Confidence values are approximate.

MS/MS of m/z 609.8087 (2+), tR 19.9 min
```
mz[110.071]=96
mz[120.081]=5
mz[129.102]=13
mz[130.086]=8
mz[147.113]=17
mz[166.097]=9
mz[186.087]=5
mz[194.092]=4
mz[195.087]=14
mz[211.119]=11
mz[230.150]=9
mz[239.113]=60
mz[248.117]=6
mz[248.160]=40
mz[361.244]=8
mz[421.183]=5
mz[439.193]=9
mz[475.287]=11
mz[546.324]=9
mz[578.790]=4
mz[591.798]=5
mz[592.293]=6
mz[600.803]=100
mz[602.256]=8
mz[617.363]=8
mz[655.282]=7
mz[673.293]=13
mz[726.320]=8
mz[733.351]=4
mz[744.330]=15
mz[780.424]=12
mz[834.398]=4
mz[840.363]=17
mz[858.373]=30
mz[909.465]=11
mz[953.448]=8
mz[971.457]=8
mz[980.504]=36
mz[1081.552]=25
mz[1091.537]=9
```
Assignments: imm. H 110.071; y1-H2O 129.102; y1-NH3 130.086; y1 147.113; internal AN 186.087; a2 211.119; y2-H2O 230.150; b2 239.113; y2 248.160; y3 361.244; b4-H2O 421.183; b4 439.193; y4 475.287; y5 546.324; precursor-H2O++ 600.803; b5 602.256; y6 617.363; b6-H2O 655.282; b6 673.293; b7-H2O 726.320; b7 744.330; y7 780.424; b8-H2O 840.363; b8 858.373; y8 909.465; b9-H2O 953.448; b9 971.457; y9 980.504; y10 1081.552
What it could be:
1. HTAEYAANITK [0.99]
Precursor neutral mass: 1217.603 Da

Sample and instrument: Experimental condition: run type: standard. Fragmented using HCD. Source: synthetic peptides.